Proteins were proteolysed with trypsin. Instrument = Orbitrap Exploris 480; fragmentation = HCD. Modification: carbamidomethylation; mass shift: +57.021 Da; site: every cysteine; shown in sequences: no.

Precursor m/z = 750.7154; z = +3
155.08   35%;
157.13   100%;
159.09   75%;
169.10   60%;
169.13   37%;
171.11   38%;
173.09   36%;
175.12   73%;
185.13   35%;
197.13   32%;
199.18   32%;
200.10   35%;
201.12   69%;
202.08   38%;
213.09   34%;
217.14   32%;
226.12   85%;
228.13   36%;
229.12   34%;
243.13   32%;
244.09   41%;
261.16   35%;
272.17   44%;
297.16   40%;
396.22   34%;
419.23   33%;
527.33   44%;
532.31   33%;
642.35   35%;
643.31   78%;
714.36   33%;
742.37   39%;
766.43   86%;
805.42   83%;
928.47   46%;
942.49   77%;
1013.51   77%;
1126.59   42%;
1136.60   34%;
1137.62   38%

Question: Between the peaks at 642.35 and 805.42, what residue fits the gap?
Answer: The observed gap, 163.07, agrees with the residue mass of tyrosine (Y), 163.06.

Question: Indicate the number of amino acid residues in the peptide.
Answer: Residue count: 20.

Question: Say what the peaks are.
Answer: 175.12 y1+ +R | 272.17 y2+ +P | 527.33 y5+ +AAL | 642.35 y6+ +N(deam) | 805.42 y7+ +Y | 942.49 y8+ +H | 1013.51 y9+ +A | 1126.59 y10+ +L | 714.36 y12++ +DW | 169.10 b2+ +AP | 297.16 b3+ +Q | 396.22 b4+ +V | 159.09 Imm-W

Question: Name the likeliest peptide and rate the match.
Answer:
#1 APQVAQLDDWLAHYN(deam)AALPR: 99%

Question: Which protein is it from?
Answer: Cobalamin adenosyltransferase (cobO, Q1LJ80), residues 87 to 106.

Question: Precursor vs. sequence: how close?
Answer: Calculation gives m/z 750.7149, hence an error of +0.6 ppm.